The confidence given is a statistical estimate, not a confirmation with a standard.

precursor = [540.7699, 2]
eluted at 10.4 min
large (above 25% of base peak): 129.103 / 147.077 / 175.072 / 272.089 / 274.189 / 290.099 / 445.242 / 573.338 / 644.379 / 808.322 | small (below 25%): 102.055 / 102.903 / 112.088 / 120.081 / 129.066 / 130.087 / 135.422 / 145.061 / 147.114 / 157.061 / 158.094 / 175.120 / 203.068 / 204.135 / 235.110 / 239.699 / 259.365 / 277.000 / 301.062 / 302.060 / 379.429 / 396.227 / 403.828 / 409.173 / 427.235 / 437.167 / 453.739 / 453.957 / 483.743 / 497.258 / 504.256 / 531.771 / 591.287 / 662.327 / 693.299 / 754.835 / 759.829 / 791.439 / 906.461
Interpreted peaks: y1 +K = 147.114; y2 +G = 204.135; y5 +PGS = 445.242; y6 +K = 573.338; y7 +A = 644.379; y8 +F = 791.439; y8^2 = 396.227; y9 +D = 906.461; y9^2 = 453.739; y10^2 +S = 497.258; b2 +SS = 175.072; b3 +D = 290.099; b4 +F = 437.167; y1-18 = 129.103; y1-17 = 130.087; y5-18 = 427.235; b2-18 = 157.061; b3-18 = 272.089; a2 = 147.077; a4 = 409.173; precursor-18^2 = 531.771; internal-GS = 145.061; internal-SD = 203.068; imm F = 120.081
Sequence: SSDFAKPGSGK (confidence 99%)
Modifications: none
Molecular formula: C46H73N13O17
Calculated mass: 1079.5247 Da
Intensity explained: 60%
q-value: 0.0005
Observed mass: 1079.525 Da
Residues whose order the peaks leave open: P7-S9

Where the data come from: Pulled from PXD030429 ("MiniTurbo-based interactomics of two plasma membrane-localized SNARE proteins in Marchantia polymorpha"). The sample was sourced from Marchantia polymorpha. The digestion used trypsin. Acquisition: HCD on Q Exactive.